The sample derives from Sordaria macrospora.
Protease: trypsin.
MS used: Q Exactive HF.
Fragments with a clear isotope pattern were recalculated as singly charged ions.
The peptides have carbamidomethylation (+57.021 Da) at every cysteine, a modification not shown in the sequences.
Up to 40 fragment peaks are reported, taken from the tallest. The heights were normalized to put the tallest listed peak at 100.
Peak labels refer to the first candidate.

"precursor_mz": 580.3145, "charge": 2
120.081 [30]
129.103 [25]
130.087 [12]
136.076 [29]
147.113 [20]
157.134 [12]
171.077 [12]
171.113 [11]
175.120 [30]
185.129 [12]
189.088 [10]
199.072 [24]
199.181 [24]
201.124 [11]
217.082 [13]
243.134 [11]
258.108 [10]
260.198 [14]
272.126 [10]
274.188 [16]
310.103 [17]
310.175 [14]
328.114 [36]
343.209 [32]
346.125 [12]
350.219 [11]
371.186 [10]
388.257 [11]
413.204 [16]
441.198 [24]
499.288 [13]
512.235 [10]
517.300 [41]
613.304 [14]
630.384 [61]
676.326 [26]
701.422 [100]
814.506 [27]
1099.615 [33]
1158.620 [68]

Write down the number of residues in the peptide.
Length: 10 residues.

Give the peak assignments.
- 129.103: y1-H2O
- 130.087: y1-NH3
- 147.113: y1
- 157.134: int(LA-CO)
- 185.129: int(LA)
- 189.088: a2
- 199.072: b2-H2O
- 217.082: b2
- 243.134: int(EL)
- 258.108: int(EQ)
- 260.198: y2
- 328.114: b3-H2O
- 346.125: b3
- 388.257: y3
- 441.198: b4-H2O
- 499.288: y4-H2O
- 512.235: b5-H2O
- 517.300: y4
- 630.384: y5
- 701.422: y6
- 814.506: y7

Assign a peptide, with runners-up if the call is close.
ESELAIEQLK - very high

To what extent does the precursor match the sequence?
With a calculated m/z of 580.3139, the error comes to +1.1 ppm.